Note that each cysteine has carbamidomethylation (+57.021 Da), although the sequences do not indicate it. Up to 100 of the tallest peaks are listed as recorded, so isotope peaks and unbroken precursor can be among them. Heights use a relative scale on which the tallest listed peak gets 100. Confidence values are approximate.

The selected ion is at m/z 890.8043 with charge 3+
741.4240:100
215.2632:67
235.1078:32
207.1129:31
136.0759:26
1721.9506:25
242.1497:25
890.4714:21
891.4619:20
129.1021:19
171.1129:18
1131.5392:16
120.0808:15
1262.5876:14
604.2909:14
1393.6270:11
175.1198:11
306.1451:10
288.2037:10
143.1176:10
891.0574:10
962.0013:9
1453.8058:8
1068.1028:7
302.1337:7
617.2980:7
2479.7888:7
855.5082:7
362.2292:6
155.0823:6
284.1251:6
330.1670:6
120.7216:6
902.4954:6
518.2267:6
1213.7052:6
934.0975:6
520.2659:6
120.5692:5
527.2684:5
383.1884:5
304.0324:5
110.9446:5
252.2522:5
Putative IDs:
1) AYATEVLSDGPLDNEKLIPLNELR | good
Modified residues: none; Calculated monoisotopic mass: 2669.3912 Da; Precursor error: -0.1 ppm; Explained intensity: 44%; Protein: Chloroplast inner envelope protein (LOC104583675, A0A2K2D022); Location: 571-594; Organism: Brachypodium distachyon; Measured neutral mass: 2669.391 Da
Assignments: 136.08 immonium Y, 155.08 internal GP, 175.12 y1+, 207.11 a2+, 235.11 b2+, 284.13 internal ATE-H2O, 288.20 y2+, 302.13 internal ATE, 306.15 b3+, 330.17 internal TEV, 518.23 b5-H2O+, 617.30 b6-H2O+, 741.42 y6+, 962.00 y17++, 1068.10 y19++, 1453.81 y12+

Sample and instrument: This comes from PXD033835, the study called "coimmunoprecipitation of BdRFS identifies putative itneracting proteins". Derived from Brachypodium distachyon. Experimental condition: material: leaf; health: healthy; extract: co-immunoprecipitation eluate, in-gel trypsin digest. enzyme=trypsin. Measured on Q Exactive HF. Processing: isotope clusters collapsed and converted to charge 1; other peaks left as measured.